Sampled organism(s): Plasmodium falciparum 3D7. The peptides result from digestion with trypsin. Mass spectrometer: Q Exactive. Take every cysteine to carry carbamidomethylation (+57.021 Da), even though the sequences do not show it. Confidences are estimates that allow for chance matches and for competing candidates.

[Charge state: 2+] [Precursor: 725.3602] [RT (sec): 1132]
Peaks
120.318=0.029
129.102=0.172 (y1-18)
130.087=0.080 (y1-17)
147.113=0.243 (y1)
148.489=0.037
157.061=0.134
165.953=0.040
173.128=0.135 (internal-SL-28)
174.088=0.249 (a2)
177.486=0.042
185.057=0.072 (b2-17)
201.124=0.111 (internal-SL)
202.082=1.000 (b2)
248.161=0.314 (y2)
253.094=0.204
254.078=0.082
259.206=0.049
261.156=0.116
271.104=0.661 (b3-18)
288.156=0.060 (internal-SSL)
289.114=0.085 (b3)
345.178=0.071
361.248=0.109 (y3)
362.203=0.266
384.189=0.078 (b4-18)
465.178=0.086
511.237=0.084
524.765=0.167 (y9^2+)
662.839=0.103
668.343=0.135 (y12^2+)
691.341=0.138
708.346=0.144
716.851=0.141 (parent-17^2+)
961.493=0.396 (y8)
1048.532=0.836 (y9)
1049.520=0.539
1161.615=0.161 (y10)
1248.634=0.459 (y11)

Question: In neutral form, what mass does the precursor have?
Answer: The expression (m/z − 1.00728) × 2 evaluates to 1448.706 Da.

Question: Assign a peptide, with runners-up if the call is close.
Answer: NSSLSDENNKLTK (prob. 0.99)

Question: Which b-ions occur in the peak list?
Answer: b2 and b3.

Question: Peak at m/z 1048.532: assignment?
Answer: The ion y9 accounts for m/z 1048.532: the last 9 residues (SDENNKLTK), charge 1+.